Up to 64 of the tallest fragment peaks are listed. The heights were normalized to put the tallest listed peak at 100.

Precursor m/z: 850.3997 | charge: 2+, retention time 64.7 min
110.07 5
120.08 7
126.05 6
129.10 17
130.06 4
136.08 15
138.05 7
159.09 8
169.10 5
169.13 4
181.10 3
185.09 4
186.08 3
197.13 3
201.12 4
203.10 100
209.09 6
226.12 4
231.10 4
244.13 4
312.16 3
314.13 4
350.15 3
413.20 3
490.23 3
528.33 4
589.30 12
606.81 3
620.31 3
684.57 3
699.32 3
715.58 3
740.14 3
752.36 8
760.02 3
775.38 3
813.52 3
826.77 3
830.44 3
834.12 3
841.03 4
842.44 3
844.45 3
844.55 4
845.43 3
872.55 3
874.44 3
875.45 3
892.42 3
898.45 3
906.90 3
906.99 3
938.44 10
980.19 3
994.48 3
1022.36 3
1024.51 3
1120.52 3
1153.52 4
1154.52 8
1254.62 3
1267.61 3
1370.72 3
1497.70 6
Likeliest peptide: VDKM[Oxidation]VYWTDITEPS
Probability: 99%
Calculated mass: 1698.7811 Da
Precursor mass error: +2.2 ppm
Matched intensity: 52%
Cleavages seen: 7 of 13
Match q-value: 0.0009
Taxon: Homo sapiens
Measured neutral mass: 1698.785 Da
Order not shown by the fragments: V1-M4, T8-D9, T11-E12, P13-S14
Fragment annotation: [(203.10, "y(2)"), (490.23, "b(4)"), (589.30, "b(5)"), (752.36, "b(6)"), (938.44, "b(7)"), (1154.52, "b(9)"), (1267.61, "b(10)"), (1497.70, "b(12)"), (185.09, "y(2)-H2O"), (314.13, "y(3)-H2O"), (874.44, "b(7)-CH4SO"), (231.10, "int TE"), (244.13, "int DK"), (350.15, "int YW"), (136.08, "Imm-Y"), (159.09, "Imm-W"), (875.45, "b(7)-CH4SO iso1")]

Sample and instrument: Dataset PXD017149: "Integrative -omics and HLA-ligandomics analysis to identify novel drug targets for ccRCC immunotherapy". Species sampled: Homo sapiens. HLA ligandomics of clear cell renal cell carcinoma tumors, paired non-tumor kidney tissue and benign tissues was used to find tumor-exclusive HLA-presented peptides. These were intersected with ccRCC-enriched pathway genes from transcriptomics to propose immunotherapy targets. HLA class I (W6/32) and class II (Tü39, L243) peptide complexes immunoaffinity purified from tissue; peptides analysed by reversed-phase nanoLC-MS/MS on LTQ Orbitrap, five technical replicates per sample; Proteome Discoverer search, unspecific cleavage, 5% FDR. No protease step here; the peptides were measured undigested. Instrument = LTQ Orbitrap; fragmentation = HCD.